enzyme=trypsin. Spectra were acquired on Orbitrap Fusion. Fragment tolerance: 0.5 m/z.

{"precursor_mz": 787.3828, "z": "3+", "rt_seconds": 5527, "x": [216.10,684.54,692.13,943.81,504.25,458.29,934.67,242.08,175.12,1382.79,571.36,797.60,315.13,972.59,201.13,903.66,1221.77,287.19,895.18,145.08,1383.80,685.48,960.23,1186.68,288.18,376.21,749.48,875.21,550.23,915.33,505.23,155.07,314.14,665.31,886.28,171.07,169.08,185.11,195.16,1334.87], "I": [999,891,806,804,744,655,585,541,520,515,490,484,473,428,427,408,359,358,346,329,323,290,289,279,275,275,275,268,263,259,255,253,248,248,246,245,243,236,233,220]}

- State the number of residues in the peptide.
  It has 22 residues.

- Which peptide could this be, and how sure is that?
  SGAVC(+57.02)PGSFDPVTLGHIDVFER, 99%

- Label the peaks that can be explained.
  b2 = 145.08, y1 = 175.12, b3 = 216.10, b4 = 315.13, y7(2+) = 458.29, y4 = 550.23, y5 = 665.31, y12(2+) = 692.13, y13(2+) = 749.48, y16-18(2+) or y16-17(2+) = 886.28, y16(2+) = 895.18, y7 = 915.33, y17(2+) = 943.81, y8 = 972.59, y10 = 1186.68, y12 = 1382.79, y12 iso1 = 1383.80

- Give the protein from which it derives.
  Phosphopantetheine adenylyltransferase (coaD, A0QV16), residues 2 to 23.